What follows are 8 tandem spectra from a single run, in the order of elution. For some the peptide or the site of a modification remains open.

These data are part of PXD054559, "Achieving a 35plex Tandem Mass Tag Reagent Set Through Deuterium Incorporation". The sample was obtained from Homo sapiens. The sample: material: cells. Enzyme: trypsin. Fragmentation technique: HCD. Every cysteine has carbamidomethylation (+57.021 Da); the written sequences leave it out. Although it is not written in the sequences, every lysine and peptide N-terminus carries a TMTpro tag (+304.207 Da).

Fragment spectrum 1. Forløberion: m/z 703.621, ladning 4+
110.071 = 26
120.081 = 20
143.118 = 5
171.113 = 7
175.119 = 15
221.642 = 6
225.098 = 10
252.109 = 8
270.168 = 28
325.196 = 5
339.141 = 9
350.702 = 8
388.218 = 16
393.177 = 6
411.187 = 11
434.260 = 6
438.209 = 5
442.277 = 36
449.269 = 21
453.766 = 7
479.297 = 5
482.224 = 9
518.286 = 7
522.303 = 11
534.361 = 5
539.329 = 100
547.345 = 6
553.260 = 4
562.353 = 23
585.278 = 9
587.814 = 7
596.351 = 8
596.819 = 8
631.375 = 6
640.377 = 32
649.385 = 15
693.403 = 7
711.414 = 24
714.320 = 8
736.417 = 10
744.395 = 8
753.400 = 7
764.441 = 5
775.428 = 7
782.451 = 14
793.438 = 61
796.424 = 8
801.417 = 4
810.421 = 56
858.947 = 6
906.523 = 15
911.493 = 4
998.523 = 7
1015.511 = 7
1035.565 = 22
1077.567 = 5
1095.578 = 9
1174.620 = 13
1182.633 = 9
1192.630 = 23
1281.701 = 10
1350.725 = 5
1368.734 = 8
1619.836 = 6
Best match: GSISSGLEFVSHNPPSEAATPPVAR [0.99]
Mods: only the fixed ones | Calculated monoisotopic mass: 2810.4524 Da | Protein match: Ataxin-2 (ATXN2, Q99700)
Annotated peaks:
110.071 = 26 H immonium
120.081 = 20 F immonium
143.118 = 5 internal GL-28
171.113 = 7 internal GL
175.119 = 15 y1
221.642 = 6 y4^2
225.098 = 10 internal SH
252.109 = 8 internal HN
270.168 = 28 y5^2
325.196 = 5 n/a
339.141 = 9 internal SHN
350.702 = 8 n/a
388.218 = 16 n/a
393.177 = 6 n/a
411.187 = 11 internal PPSE
434.260 = 6 n/a
438.209 = 5 internal VSHN
442.277 = 36 y4
449.269 = 21 b2
453.766 = 7 n/a
479.297 = 5 n/a
482.224 = 9 internal PPSEA
518.286 = 7 n/a
522.303 = 11 y5-17
534.361 = 5 a3
539.329 = 100 y5
547.345 = 6 n/a
553.260 = 4 internal PPSEAA
562.353 = 23 b3
585.278 = 9 n/a
587.814 = 7 y12-18^2
596.351 = 8 n/a
596.819 = 8 y12^2
631.375 = 6 b4-18
640.377 = 32 y6
649.385 = 15 b4
693.403 = 7 y7-18
711.414 = 24 y7
714.320 = 8 n/a
736.417 = 10 b5
744.395 = 8 b12-18^2
753.400 = 7 b12^2
764.441 = 5 y8-18
775.428 = 7 b6-18
782.451 = 14 y8
793.438 = 61 b6
796.424 = 8 n/a
801.417 = 4 b13-18^2
810.421 = 56 b13^2
858.947 = 6 b14^2
906.523 = 15 b7
911.493 = 4 y9
998.523 = 7 y10
1015.511 = 7 b17^2
1035.565 = 22 b8
1077.567 = 5 y11-18
1095.578 = 9 y11
1174.620 = 13 y12-18
1182.633 = 9 b9
1192.630 = 23 y12
1281.701 = 10 b10
1350.725 = 5 b11-18
1368.734 = 8 b11
1619.836 = 6 b13

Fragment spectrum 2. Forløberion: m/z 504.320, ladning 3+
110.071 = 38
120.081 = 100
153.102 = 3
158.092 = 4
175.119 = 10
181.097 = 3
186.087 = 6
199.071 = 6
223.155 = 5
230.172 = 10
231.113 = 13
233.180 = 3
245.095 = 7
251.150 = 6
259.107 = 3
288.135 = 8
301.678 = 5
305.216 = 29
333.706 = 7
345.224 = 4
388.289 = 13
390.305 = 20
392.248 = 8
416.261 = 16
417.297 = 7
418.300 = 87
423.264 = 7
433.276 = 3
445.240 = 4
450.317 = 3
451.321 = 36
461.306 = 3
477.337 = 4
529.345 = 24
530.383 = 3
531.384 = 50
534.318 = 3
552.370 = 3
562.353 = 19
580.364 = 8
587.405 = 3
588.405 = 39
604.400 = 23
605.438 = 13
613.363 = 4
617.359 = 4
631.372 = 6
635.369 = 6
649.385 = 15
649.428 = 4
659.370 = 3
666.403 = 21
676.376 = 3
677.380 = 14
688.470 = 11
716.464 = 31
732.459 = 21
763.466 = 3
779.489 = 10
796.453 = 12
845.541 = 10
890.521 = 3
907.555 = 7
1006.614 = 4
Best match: SLVQLHLAGLR [0.99]
Mods: only the fixed ones | Calculated monoisotopic mass: 1509.9316 Da | Protein match: F-box/LRR-repeat protein 15 (FBXL15, Q9H469)
Annotated peaks:
110.071 = 38 H immonium
120.081 = 100 n/a
153.102 = 3 n/a
158.092 = 4 y1-17
175.119 = 10 y1
181.097 = 3 n/a
186.087 = 6 n/a
199.071 = 6 n/a
223.155 = 5 n/a
230.172 = 10 n/a
231.113 = 13 n/a
233.180 = 3 n/a
245.095 = 7 n/a
251.150 = 6 n/a
259.107 = 3 n/a
288.135 = 8 n/a
301.678 = 5 n/a
305.216 = 29 intact tag
333.706 = 7 y6^2
345.224 = 4 y3
388.289 = 13 n/a
390.305 = 20 n/a
392.248 = 8 b1
416.261 = 16 y4
417.297 = 7 n/a
418.300 = 87 n/a
423.264 = 7 n/a
433.276 = 3 n/a
445.240 = 4 n/a
450.317 = 3 n/a
451.321 = 36 n/a
461.306 = 3 n/a
477.337 = 4 a2
529.345 = 24 y5
530.383 = 3 n/a
531.384 = 50 n/a
534.318 = 3 n/a
552.370 = 3 n/a
562.353 = 19 n/a
580.364 = 8 n/a
587.405 = 3 n/a
588.405 = 39 n/a
604.400 = 23 b3
605.438 = 13 n/a
613.363 = 4 n/a
617.359 = 4 n/a
631.372 = 6 n/a
635.369 = 6 n/a
649.385 = 15 n/a
649.428 = 4 n/a
659.370 = 3 n/a
666.403 = 21 y6
676.376 = 3 n/a
677.380 = 14 n/a
688.470 = 11 n/a
716.464 = 31 n/a
732.459 = 21 b4
763.466 = 3 n/a
779.489 = 10 y7
796.453 = 12 n/a
845.541 = 10 b5
890.521 = 3 y8-17
907.555 = 7 y8
1006.614 = 4 y9

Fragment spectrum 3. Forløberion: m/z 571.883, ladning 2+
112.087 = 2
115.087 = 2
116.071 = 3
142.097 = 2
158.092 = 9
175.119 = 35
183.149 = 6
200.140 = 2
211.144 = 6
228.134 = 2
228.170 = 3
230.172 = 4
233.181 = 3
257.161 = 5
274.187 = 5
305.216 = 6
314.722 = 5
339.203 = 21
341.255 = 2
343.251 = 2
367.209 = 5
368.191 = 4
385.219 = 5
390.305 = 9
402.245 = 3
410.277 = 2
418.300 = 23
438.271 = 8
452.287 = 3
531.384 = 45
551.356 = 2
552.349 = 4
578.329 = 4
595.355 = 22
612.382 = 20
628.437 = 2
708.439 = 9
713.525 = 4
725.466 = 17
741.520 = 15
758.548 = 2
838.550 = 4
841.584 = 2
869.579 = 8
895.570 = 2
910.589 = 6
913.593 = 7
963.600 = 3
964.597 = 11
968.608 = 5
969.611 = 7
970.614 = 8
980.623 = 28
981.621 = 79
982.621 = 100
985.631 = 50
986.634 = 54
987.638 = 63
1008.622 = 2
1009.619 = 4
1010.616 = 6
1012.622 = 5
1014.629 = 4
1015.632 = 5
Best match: ILPLQVR [0.60]; LLPLQVR [0.35]
Annotated peaks (first sequence):
112.087 = 2 R-17 immonium
115.087 = 2 n/a
116.071 = 3 n/a
142.097 = 2 n/a
158.092 = 9 y1-17
175.119 = 35 y1
183.149 = 6 n/a
200.140 = 2 n/a
211.144 = 6 n/a
228.134 = 2 n/a
228.170 = 3 n/a
230.172 = 4 n/a
233.181 = 3 n/a
257.161 = 5 y2-17
274.187 = 5 y2
305.216 = 6 intact tag
314.722 = 5 n/a
339.203 = 21 internal PLQ
341.255 = 2 n/a
343.251 = 2 n/a
367.209 = 5 n/a
368.191 = 4 n/a
385.219 = 5 y3-17
390.305 = 9 a1
402.245 = 3 y3
410.277 = 2 n/a
418.300 = 23 b1
438.271 = 8 internal PLQV
452.287 = 3 internal LPLQ
531.384 = 45 b2
551.356 = 2 n/a
552.349 = 4 n/a
578.329 = 4 n/a
595.355 = 22 y5-17
612.382 = 20 y5
628.437 = 2 b3
708.439 = 9 y6-17
713.525 = 4 a4
725.466 = 17 y6
741.520 = 15 b4
758.548 = 2 n/a
838.550 = 4 n/a
841.584 = 2 a5
869.579 = 8 b5
895.570 = 2 n/a
910.589 = 6 n/a
913.593 = 7 n/a
963.600 = 3 n/a
964.597 = 11 n/a
968.608 = 5 n/a
969.611 = 7 n/a
970.614 = 8 n/a
980.623 = 28 n/a
981.621 = 79 n/a
982.621 = 100 n/a
985.631 = 50 n/a
986.634 = 54 n/a
987.638 = 63 n/a
1008.622 = 2 n/a
1009.619 = 4 n/a
1010.616 = 6 n/a
1012.622 = 5 n/a
1014.629 = 4 n/a
1015.632 = 5 n/a

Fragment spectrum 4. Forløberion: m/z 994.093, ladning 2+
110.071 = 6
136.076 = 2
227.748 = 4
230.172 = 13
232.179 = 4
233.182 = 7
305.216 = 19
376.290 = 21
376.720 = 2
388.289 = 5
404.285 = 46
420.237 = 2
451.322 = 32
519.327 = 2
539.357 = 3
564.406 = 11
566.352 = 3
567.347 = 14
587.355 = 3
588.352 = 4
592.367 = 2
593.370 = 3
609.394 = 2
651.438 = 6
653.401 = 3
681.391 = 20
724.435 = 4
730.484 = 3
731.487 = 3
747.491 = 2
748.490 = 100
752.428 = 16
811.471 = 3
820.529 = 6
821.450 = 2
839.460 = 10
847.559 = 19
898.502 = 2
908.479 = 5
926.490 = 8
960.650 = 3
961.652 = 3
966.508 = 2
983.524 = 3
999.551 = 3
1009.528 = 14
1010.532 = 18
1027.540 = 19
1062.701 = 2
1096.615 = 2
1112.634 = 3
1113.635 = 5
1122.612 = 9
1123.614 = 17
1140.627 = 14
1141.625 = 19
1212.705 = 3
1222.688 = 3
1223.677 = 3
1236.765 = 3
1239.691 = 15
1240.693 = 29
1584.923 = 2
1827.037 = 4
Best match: VYNASSTIVPSLK [0.99]
Mods: only the fixed ones | Calculated monoisotopic mass: 1986.1647 Da | Protein match: Aladin (AAAS, Q9NRG9)
Annotated peaks:
110.071 = 6 n/a
136.076 = 2 Y immonium
227.748 = 4 n/a
230.172 = 13 n/a
232.179 = 4 n/a
233.182 = 7 n/a
305.216 = 19 intact tag
376.290 = 21 a1
376.720 = 2 n/a
388.289 = 5 n/a
404.285 = 46 b1
420.237 = 2 n/a
451.322 = 32 y1
519.327 = 2 n/a
539.357 = 3 a2
564.406 = 11 y2
566.352 = 3 y8-17^2
567.347 = 14 b2
587.355 = 3 n/a
588.352 = 4 n/a
592.367 = 2 n/a
593.370 = 3 n/a
609.394 = 2 n/a
651.438 = 6 y3
653.401 = 3 a3
681.391 = 20 b3
724.435 = 4 a4
730.484 = 3 y4-18
731.487 = 3 n/a
747.491 = 2 n/a
748.490 = 100 y4
752.428 = 16 b4
811.471 = 3 n/a
820.529 = 6 n/a
821.450 = 2 b5-18
839.460 = 10 b5
847.559 = 19 y5
898.502 = 2 a6
908.479 = 5 b6-18
926.490 = 8 b6
960.650 = 3 y6
961.652 = 3 y6 isotope
966.508 = 2 n/a
983.524 = 3 n/a
999.551 = 3 a7
1009.528 = 14 b7-18
1010.532 = 18 n/a
1027.540 = 19 b7
1062.701 = 2 n/a
1096.615 = 2 n/a
1112.634 = 3 a8
1113.635 = 5 n/a
1122.612 = 9 b8-18
1123.614 = 17 n/a
1140.627 = 14 b8
1141.625 = 19 b8 isotope
1212.705 = 3 n/a
1222.688 = 3 n/a
1223.677 = 3 n/a
1236.765 = 3 n/a
1239.691 = 15 b9
1240.693 = 29 n/a
1584.923 = 2 n/a
1827.037 = 4 n/a

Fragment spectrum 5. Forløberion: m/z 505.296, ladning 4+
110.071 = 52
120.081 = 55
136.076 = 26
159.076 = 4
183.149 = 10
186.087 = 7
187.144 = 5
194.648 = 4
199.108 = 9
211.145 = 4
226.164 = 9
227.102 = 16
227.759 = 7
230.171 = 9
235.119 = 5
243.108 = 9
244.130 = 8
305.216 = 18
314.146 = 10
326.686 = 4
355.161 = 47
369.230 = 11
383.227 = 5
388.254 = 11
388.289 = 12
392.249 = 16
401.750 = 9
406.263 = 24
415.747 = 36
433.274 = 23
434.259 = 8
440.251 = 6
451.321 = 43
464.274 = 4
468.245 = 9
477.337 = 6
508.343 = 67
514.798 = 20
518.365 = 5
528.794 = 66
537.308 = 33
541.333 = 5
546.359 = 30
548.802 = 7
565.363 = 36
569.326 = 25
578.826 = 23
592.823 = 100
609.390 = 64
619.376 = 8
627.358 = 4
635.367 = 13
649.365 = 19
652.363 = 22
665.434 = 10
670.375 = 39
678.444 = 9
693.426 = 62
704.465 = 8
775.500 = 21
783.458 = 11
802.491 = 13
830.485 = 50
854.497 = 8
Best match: TYTIANQFPLNK [0.99]
Mods: only the fixed ones | Calculated monoisotopic mass: 2017.1494 Da | Protein match: Phenylalanine--tRNA ligase beta subunit (FARSB, Q9NSD9)
Annotated peaks:
110.071 = 52 n/a
120.081 = 55 F immonium
136.076 = 26 Y immonium
159.076 = 4 n/a
183.149 = 10 n/a
186.087 = 7 n/a
187.144 = 5 n/a
194.648 = 4 n/a
199.108 = 9 n/a
211.145 = 4 n/a
226.164 = 9 y1^2
227.102 = 16 n/a
227.759 = 7 n/a
230.171 = 9 n/a
235.119 = 5 n/a
243.108 = 9 n/a
244.130 = 8 n/a
305.216 = 18 intact tag
314.146 = 10 internal ANQ
326.686 = 4 n/a
355.161 = 47 n/a
369.230 = 11 n/a
383.227 = 5 n/a
388.254 = 11 y4^2
388.289 = 12 n/a
392.249 = 16 n/a
401.750 = 9 n/a
406.263 = 24 b1
415.747 = 36 n/a
433.274 = 23 n/a
434.259 = 8 n/a
440.251 = 6 n/a
451.321 = 43 y1
464.274 = 4 n/a
468.245 = 9 n/a
477.337 = 6 n/a
508.343 = 67 n/a
514.798 = 20 n/a
518.365 = 5 n/a
528.794 = 66 n/a
537.308 = 33 n/a
541.333 = 5 a2
546.359 = 30 n/a
548.802 = 7 n/a
565.363 = 36 y2
569.326 = 25 b2
578.826 = 23 n/a
592.823 = 100 n/a
609.390 = 64 n/a
619.376 = 8 n/a
627.358 = 4 n/a
635.367 = 13 n/a
649.365 = 19 n/a
652.363 = 22 b3-18
665.434 = 10 n/a
670.375 = 39 b3
678.444 = 9 y3
693.426 = 62 n/a
704.465 = 8 n/a
775.500 = 21 y4
783.458 = 11 b4
802.491 = 13 n/a
830.485 = 50 n/a
854.497 = 8 b5

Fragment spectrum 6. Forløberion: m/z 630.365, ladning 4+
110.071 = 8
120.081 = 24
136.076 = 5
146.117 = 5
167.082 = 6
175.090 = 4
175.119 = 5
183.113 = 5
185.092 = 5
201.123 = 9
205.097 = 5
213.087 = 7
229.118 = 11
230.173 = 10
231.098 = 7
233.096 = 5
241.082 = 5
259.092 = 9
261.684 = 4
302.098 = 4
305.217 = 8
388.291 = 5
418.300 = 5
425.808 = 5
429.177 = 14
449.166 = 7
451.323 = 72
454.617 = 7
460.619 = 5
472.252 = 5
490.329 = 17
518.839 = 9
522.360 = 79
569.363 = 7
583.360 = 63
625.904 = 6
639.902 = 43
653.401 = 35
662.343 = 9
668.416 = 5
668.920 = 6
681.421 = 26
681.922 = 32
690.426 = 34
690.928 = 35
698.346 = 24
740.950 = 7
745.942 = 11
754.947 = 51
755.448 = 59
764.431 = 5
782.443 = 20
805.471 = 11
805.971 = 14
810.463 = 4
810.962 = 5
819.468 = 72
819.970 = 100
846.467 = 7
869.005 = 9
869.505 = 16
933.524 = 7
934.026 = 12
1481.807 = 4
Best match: KLEGELTEEVEMAK [0.99]
Mods: only the fixed ones | Calculated monoisotopic mass: 2517.4182 Da | Protein match: Structural maintenance of chromosomes protein 1A (SMC1A, Q14683)
Annotated peaks:
110.071 = 8 n/a
120.081 = 24 n/a
136.076 = 5 n/a
146.117 = 5 n/a
167.082 = 6 n/a
175.090 = 4 n/a
175.119 = 5 n/a
183.113 = 5 n/a
185.092 = 5 n/a
201.123 = 9 internal EV-28
205.097 = 5 n/a
213.087 = 7 internal TE-18
229.118 = 11 internal EV
230.173 = 10 n/a
231.098 = 7 internal TE
233.096 = 5 n/a
241.082 = 5 internal EE-18
259.092 = 9 internal EE
261.684 = 4 y2^2
302.098 = 4 n/a
305.217 = 8 intact tag
388.291 = 5 n/a
418.300 = 5 n/a
425.808 = 5 b2^2
429.177 = 14 n/a
449.166 = 7 n/a
451.323 = 72 y1
454.617 = 7 n/a
460.619 = 5 n/a
472.252 = 5 n/a
490.329 = 17 b3^2
518.839 = 9 b4^2
522.360 = 79 y2
569.363 = 7 n/a
583.360 = 63 b5^2
625.904 = 6 n/a
639.902 = 43 b6^2
653.401 = 35 y3
662.343 = 9 n/a
668.416 = 5 n/a
668.920 = 6 n/a
681.421 = 26 b7-18^2
681.922 = 32 b7-18^2 isotope
690.426 = 34 b7^2
690.928 = 35 b7^2 isotope
698.346 = 24 n/a
740.950 = 7 n/a
745.942 = 11 b8-18^2
754.947 = 51 b8^2
755.448 = 59 b8^2 isotope
764.431 = 5 y4-18
782.443 = 20 y4
805.471 = 11 n/a
805.971 = 14 n/a
810.463 = 4 b9-18^2
810.962 = 5 b9-17^2
819.468 = 72 b9^2
819.970 = 100 b9^2 isotope
846.467 = 7 n/a
869.005 = 9 b10^2
869.505 = 16 b10^2 isotope
933.524 = 7 b11^2
934.026 = 12 b11^2 isotope
1481.807 = 4 n/a

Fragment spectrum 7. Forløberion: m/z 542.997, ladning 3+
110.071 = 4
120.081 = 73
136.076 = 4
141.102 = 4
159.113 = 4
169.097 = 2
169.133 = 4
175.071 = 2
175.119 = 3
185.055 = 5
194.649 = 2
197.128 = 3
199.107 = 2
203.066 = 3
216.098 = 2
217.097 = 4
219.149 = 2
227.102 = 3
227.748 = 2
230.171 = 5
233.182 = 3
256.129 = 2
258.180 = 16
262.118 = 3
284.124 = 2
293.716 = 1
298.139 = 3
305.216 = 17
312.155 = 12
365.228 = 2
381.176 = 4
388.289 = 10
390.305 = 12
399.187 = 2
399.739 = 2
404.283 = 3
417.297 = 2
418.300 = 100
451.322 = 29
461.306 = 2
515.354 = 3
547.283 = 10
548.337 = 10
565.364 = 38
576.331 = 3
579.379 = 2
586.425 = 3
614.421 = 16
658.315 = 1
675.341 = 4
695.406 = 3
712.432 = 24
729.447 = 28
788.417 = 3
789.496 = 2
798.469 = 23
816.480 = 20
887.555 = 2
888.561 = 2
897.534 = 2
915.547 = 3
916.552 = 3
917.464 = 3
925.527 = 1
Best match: LPVDSVFNK [0.99]
Mods: only the fixed ones | Calculated monoisotopic mass: 1625.9638 Da | Protein match: RNA-binding protein 25 (RBM25, P49756)
Annotated peaks:
110.071 = 4 n/a
120.081 = 73 F immonium
136.076 = 4 n/a
141.102 = 4 n/a
159.113 = 4 n/a
169.097 = 2 n/a
169.133 = 4 internal PV-28
175.071 = 2 internal DS-28
175.119 = 3 n/a
185.055 = 5 internal DS-18
194.649 = 2 n/a
197.128 = 3 internal PV
199.107 = 2 n/a
203.066 = 3 internal DS
216.098 = 2 n/a
217.097 = 4 n/a
219.149 = 2 n/a
227.102 = 3 n/a
227.748 = 2 n/a
230.171 = 5 n/a
233.182 = 3 n/a
256.129 = 2 n/a
258.180 = 16 n/a
262.118 = 3 internal FN
284.124 = 2 n/a
293.716 = 1 n/a
298.139 = 3 n/a
305.216 = 17 intact tag
312.155 = 12 internal PVD
365.228 = 2 n/a
381.176 = 4 n/a
388.289 = 10 n/a
390.305 = 12 a1
399.187 = 2 internal PVDS
399.739 = 2 n/a
404.283 = 3 n/a
417.297 = 2 n/a
418.300 = 100 b1
451.322 = 29 y1
461.306 = 2 n/a
515.354 = 3 b2
547.283 = 10 n/a
548.337 = 10 y2-17
565.364 = 38 y2
576.331 = 3 n/a
579.379 = 2 n/a
586.425 = 3 a3
614.421 = 16 b3
658.315 = 1 n/a
675.341 = 4 n/a
695.406 = 3 y3-17
712.432 = 24 y3
729.447 = 28 b4
788.417 = 3 n/a
789.496 = 2 n/a
798.469 = 23 b5-18
816.480 = 20 b5
887.555 = 2 a6
888.561 = 2 a6 isotope
897.534 = 2 b6-18
915.547 = 3 b6
916.552 = 3 n/a
917.464 = 3 n/a
925.527 = 1 n/a

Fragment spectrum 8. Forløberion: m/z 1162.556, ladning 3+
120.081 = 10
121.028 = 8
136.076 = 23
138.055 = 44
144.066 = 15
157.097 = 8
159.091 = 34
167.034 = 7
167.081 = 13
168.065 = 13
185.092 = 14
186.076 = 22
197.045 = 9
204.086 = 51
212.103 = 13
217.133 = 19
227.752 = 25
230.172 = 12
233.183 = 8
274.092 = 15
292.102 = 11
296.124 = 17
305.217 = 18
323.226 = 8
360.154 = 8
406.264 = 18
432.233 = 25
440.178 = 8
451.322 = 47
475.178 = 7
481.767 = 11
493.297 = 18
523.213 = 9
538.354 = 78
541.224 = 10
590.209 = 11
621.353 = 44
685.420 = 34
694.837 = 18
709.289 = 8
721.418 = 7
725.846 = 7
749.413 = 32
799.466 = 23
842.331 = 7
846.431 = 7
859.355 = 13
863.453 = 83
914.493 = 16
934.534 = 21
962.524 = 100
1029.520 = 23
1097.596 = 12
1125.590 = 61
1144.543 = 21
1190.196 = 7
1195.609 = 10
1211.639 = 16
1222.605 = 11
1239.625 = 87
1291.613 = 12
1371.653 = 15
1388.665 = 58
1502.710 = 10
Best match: TSQQNVYNPSEGSTWNPFDDDNFSK [0.99]
Mods: only the fixed ones | Calculated monoisotopic mass: 3484.6305 Da | Protein match: AP2-associated protein kinase 1 (AAK1, Q2M2I8)
Annotated peaks:
120.081 = 10 F immonium
121.028 = 8 n/a
136.076 = 23 Y immonium
138.055 = 44 n/a
144.066 = 15 n/a
157.097 = 8 internal PS-28
159.091 = 34 W immonium
167.034 = 7 n/a
167.081 = 13 internal PS-18
168.065 = 13 n/a
185.092 = 14 internal PS
186.076 = 22 n/a
197.045 = 9 n/a
204.086 = 51 n/a
212.103 = 13 internal NP
217.133 = 19 n/a
227.752 = 25 n/a
230.172 = 12 n/a
233.183 = 8 n/a
274.092 = 15 n/a
292.102 = 11 n/a
296.124 = 17 n/a
305.217 = 18 intact tag
323.226 = 8 n/a
360.154 = 8 internal PFD
406.264 = 18 b1
432.233 = 25 n/a
440.178 = 8 n/a
451.322 = 47 y1
475.178 = 7 n/a
481.767 = 11 n/a
493.297 = 18 b2
523.213 = 9 n/a
538.354 = 78 y2
541.224 = 10 n/a
590.209 = 11 internal PFDDD
621.353 = 44 b3
685.420 = 34 y3
694.837 = 18 y9^2
709.289 = 8 n/a
721.418 = 7 a4
725.846 = 7 n/a
749.413 = 32 b4
799.466 = 23 y4
842.331 = 7 n/a
846.431 = 7 b5-17
859.355 = 13 n/a
863.453 = 83 b5
914.493 = 16 y5
934.534 = 21 a6
962.524 = 100 b6
1029.520 = 23 y6
1097.596 = 12 a7
1125.590 = 61 b7
1144.543 = 21 y7
1190.196 = 7 n/a
1195.609 = 10 n/a
1211.639 = 16 a8
1222.605 = 11 b8-17
1239.625 = 87 b8
1291.613 = 12 y8
1371.653 = 15 y9-17
1388.665 = 58 y9
1502.710 = 10 y10